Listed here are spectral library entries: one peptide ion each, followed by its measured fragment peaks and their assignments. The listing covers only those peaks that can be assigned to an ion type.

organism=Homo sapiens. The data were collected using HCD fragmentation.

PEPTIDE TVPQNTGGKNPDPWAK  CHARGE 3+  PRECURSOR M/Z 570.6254
129.102 19 y1-H2O+
130.086 5 y1-NH3+
147.112 8 y1+
173.128 100 a2+
198.123 6 internal PQ-CO
201.123 19 b2+
213.086 3 internal PD
218.149 10 y2+
226.118 21 internal PQ
243.109 7 internal QN
256.143 4 internal PW-CO
284.138 8 internal PW
340.161 7 internal PQN
355.175 4 internal PWA
357.184 6 y6++
404.229 2 y3+
414.209 1 y7++
441.210 4 internal PQNT
483.271 1 y4-H2O+
501.281 51 y4+
503.918 11 y14+++
535.276 1 y10++
555.251 1 internal PQNTGG
567.254 2 internal PDPWA
642.818 4 y12++
698.338 4 b7+
713.360 13 y6+
737.860 1 b14-H2O++
746.367 1 y14-H2O++
755.374 20 b8+
827.400 5 y7+
1069.542 4 y10+
1170.586 2 y11+
1284.639 4 y12+
Posterior probability: 99%